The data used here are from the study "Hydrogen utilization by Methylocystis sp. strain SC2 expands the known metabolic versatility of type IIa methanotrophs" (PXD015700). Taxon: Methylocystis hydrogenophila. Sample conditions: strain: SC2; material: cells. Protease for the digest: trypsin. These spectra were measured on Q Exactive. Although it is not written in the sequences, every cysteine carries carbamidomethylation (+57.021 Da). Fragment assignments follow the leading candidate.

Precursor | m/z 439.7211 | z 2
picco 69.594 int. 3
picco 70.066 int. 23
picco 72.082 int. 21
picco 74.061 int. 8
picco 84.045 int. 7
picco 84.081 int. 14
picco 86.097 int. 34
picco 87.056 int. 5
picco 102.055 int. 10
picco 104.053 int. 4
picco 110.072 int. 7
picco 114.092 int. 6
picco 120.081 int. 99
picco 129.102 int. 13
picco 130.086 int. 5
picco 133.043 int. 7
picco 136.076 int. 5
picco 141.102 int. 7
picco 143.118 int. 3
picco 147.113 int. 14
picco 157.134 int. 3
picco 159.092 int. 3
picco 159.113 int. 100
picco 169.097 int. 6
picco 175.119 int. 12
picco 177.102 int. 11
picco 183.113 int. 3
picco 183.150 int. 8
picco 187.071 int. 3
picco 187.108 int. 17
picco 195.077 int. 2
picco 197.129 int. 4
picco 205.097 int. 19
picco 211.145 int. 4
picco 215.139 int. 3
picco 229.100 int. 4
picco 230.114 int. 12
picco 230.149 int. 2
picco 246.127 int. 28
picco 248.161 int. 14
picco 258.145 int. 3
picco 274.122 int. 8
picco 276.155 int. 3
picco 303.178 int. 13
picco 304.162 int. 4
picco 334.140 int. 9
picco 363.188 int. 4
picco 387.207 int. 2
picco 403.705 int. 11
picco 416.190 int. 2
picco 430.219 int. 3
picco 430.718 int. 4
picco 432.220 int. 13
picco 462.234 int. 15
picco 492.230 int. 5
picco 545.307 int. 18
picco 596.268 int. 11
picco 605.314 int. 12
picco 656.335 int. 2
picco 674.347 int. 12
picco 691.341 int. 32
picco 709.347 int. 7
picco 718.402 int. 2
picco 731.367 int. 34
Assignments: y1 = 175.119 | y2 = 303.178 | y3 = 432.220 | y4 = 545.307 | y5 = 674.347 | y6 = 731.367 | b2 = 205.097 | b3 = 334.140 | y5-H2O = 656.335 | a2 = 177.102 | precursor-H2O(2+) = 430.718 | imm(E-H2O) = 84.045 | imm(L/I) = 86.097 | imm(E) = 102.055 | imm(F) = 120.081
Candidates, best first:
1. FGEIEQR | 0.99
Molecular formula: C38H59N11O13
Mass error: -2.0 ppm
Bonds covered: 6 of 6
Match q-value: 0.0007
Precursor neutral mass: 877.428 Da
Residues whose order the peaks leave open: none